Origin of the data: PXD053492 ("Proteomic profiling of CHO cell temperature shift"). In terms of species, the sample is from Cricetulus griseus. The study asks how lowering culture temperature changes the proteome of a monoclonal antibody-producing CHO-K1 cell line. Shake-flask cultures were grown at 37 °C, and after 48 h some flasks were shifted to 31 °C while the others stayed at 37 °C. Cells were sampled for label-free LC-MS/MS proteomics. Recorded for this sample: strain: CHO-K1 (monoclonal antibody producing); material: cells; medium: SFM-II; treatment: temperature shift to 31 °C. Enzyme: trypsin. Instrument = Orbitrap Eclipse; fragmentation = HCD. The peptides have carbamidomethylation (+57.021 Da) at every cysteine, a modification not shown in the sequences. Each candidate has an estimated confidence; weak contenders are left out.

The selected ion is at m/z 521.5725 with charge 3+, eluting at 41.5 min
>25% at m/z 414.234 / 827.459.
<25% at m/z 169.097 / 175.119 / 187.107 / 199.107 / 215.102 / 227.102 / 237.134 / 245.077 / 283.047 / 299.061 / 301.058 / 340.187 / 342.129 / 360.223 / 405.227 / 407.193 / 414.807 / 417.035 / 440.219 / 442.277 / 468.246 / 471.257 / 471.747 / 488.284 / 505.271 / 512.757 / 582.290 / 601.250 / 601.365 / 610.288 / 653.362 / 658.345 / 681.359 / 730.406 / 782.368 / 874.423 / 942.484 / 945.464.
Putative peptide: DEVHVSDEFSKDR - 0.90
Mods: none | Molecular formula: C65H99N19O26 | Precursor mass error: -3.3 ppm | Intensity explained: 4% | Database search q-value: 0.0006 | Order not shown by the fragments: D1-E2, H4-F9, S10-D12
Marked peaks: {"y1+": 175.12, "y4+": 505.27, "y10++": 610.29, "y10+++": 407.19, "y11+++": 440.22, "b2+": 245.08}